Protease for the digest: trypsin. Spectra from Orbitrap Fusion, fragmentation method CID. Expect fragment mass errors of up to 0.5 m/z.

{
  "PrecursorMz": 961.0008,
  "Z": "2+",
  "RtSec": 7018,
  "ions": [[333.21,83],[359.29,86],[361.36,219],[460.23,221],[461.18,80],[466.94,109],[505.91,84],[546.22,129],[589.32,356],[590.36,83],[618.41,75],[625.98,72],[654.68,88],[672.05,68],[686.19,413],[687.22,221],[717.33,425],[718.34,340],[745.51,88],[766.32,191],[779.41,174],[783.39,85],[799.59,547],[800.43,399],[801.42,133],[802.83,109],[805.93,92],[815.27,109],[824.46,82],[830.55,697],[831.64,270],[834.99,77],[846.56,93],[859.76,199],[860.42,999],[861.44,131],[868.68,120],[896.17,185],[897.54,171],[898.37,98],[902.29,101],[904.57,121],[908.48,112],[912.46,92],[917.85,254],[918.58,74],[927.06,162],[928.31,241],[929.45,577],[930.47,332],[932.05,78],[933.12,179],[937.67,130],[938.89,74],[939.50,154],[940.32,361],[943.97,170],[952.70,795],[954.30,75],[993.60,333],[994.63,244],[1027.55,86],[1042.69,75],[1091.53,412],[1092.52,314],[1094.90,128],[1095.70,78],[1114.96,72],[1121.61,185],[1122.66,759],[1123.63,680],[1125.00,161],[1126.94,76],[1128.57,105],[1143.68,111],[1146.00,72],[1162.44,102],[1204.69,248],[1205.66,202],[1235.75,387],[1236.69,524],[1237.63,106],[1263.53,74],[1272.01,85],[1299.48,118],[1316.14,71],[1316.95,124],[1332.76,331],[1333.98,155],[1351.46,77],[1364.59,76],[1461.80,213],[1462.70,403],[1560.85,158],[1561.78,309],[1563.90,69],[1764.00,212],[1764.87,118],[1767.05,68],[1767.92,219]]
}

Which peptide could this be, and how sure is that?
[TMT6plex]-MVEQLYELPTERPS, 99%

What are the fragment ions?
a1 at 333.21, y3 at 359.29, b1 at 361.36, b2 at 460.23, b2 isotope at 461.18, y5 at 589.32, y5 isotope at 590.36, b4 at 717.33, y7 at 799.59, b5 at 830.55, b5 isotope at 831.64, b6 at 993.60, b6 isotope at 994.63, y9 at 1091.53, y9 isotope at 1092.52, b7 at 1122.66, b7 isotope at 1123.63, y10 at 1204.69, y10 isotope at 1205.66, b8 at 1235.75, y11 at 1332.76, y12 at 1461.80, y13 at 1560.85

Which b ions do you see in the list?
b1, b2, b4, b5, b6, b7 and b8.

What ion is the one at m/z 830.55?
m/z 830.55 corresponds to b5, i.e. the first 5 residues (MVEQL), charge 1+.